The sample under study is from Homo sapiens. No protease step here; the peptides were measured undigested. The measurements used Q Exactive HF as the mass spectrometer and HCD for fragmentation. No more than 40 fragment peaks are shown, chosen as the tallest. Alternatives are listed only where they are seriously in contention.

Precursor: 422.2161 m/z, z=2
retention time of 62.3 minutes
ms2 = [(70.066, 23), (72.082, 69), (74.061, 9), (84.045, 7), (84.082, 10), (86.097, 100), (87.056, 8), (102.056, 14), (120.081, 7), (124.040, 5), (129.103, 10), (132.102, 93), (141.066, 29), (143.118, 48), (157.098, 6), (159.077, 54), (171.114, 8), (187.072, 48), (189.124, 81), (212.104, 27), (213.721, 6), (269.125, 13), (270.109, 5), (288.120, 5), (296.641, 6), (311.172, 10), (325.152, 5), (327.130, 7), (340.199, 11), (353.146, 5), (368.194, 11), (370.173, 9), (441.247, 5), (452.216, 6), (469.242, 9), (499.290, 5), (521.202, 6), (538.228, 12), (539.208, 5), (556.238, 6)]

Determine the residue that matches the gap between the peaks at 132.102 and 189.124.
Observed difference: 57.022. Matching residue: glycine (G). Residue mass: 57.021.

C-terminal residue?
That is leucine or isoleucine (L/I).

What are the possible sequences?
1. GETGPNVGL: confident, 99%

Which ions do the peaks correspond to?
132.102 = y1, 189.124 = y2, 499.290 = y5, 187.072 = b2, 288.120 = b3, 556.238 = b6, 171.114 = y2-18, 270.109 = b3-18, 327.130 = b4-18, 538.228 = b6-18, 539.208 = b6-17, 159.077 = a2, 129.103 = internal-VG-28, 157.098 = internal-VG, 212.104 = internal-PN, 269.125 = internal-GPN, 311.172 = internal-PNV, 368.194 = internal-GPNV, 370.173 = internal-TGPN, 70.066 = P immonium, 72.082 = V immonium, 74.061 = T immonium, 84.045 = E-18 immonium, 86.097 = L/I immonium, 87.056 = N immonium, 102.056 = E immonium

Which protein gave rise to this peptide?
Cyclic AMP-responsive element-binding protein 3-like protein 4 (CREB3L4, Q8TEY5), residues 127 to 135.

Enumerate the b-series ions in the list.
b2, b3 and b6.

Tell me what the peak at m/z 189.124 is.
The peak at m/z 189.124 comes from y2, that is, the last 2 residues (GL), charge 1+.